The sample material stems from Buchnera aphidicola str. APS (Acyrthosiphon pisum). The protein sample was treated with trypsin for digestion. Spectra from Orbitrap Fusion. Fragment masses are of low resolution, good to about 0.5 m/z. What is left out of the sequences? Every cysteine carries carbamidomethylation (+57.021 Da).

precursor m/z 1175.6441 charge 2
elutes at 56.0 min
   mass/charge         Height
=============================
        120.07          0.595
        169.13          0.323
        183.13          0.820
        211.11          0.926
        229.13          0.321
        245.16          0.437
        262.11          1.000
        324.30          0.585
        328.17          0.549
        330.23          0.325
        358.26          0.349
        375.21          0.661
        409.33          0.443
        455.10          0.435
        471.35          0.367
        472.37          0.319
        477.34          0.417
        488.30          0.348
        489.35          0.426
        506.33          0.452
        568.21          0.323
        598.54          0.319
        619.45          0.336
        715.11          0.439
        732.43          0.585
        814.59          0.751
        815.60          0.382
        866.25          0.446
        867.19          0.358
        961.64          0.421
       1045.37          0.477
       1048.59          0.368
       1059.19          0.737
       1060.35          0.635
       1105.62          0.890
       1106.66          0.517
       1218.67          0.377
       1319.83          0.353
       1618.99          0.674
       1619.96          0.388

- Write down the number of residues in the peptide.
  Residues: 21.

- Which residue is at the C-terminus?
  R, arginine.

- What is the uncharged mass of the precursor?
  First m/z − 1.00728, then × 2: 2349.274 Da.

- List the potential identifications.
  FNFPILPTTTIGSFPQTISIR, 99%

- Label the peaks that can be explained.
  b2-NH3	245.16
b2	262.11
y3	375.21
b3	409.33
y4 or b4-H2O	488.30
b4-NH3	489.35
b4	506.33
b5	619.45
b6	732.43
y7	814.59
y7 isotope	815.60
y8	961.64
y19 2+	1045.37
y9	1048.59
y10	1105.62
y10 isotope	1106.66
y11	1218.67
y12	1319.83
y15	1618.99
y15 isotope	1619.96

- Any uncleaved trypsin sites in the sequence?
  No site was missed.

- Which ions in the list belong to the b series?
  b2, b3, b4, b5 and b6.

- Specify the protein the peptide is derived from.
  5-methyltetrahydropteroyltriglutamate--homocysteine methyltransferase (metE, P57142), residues 419 to 439.